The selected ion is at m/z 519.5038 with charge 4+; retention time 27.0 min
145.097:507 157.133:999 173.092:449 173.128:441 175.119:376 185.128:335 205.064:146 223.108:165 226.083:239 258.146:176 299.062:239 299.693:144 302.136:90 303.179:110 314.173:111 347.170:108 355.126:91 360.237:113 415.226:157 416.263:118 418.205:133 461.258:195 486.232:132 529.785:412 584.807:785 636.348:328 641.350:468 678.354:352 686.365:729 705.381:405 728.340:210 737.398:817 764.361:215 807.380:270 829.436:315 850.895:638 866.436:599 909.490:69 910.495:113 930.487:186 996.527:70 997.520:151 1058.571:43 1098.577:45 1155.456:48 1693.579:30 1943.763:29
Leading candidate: ENSSTSYTFKTPEKAQEK (possible, 60%)
Neutral mass: 2073.986 Da
Matched peaks: 226.08 [b2-H2O], 258.15 [y2-H2O], 415.23 [y7^2], 529.79 [y9^2], 829.44 [y7], 930.49 [y8], 1058.57 [y9]

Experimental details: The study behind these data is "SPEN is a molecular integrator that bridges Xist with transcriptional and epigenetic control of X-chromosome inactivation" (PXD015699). The sample was obtained from Mus musculus. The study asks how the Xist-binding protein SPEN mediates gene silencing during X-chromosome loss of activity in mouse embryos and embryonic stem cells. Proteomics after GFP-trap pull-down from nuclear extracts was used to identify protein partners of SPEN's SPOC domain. Conditions of this sample: material: nuclear extract; extract: GFP-trap immunoprecipitate. Enzyme used for proteolysis: trypsin. How were the spectra acquired? On Q Exactive HF-X, using HCD.